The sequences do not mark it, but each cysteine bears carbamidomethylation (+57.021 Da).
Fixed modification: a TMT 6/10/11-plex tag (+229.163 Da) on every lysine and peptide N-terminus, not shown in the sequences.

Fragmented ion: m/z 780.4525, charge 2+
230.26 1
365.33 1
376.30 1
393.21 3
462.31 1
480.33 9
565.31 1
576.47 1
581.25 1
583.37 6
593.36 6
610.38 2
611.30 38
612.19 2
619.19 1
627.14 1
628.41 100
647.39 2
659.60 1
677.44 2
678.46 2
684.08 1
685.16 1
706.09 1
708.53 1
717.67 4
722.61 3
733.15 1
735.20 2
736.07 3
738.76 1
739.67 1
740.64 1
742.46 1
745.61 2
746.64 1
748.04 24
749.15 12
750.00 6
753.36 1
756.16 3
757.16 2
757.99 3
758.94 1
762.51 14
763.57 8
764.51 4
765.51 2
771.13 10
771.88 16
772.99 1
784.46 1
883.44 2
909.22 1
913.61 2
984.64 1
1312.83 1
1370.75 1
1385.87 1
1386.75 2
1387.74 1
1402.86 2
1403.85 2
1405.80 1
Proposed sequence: SCGLHVTSIK
Est. probability: 0.90
Chemical formula: C62[13C]8H120N16[15N]2O19S
Monoisotopic mass: 1558.8907 Da
Intensity explained: 5%
Bonds covered: 2 of 9
Observed mass: 1558.890 Da
Identified fragments: 647.39 = b4 | 677.44 = y4 | 771.13 = precursor-H2O++ | 913.61 = y6

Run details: The sample was taken from Homo sapiens. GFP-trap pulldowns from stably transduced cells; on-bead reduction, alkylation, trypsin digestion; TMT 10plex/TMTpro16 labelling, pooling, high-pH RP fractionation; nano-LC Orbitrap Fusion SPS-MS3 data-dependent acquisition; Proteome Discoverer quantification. Conditions of this sample: material: GFP-trap pulldown from cultured cells; treatment: GFP-trap pull-down; method: TMT 10plex, high-pH fractionated, SPS-MS3, Proteome Discoverer result file. Proteins were digested with trypsin. Fragmentation was done with CID. Low-resolution MS/MS; allow 0.5 m/z on fragment masses.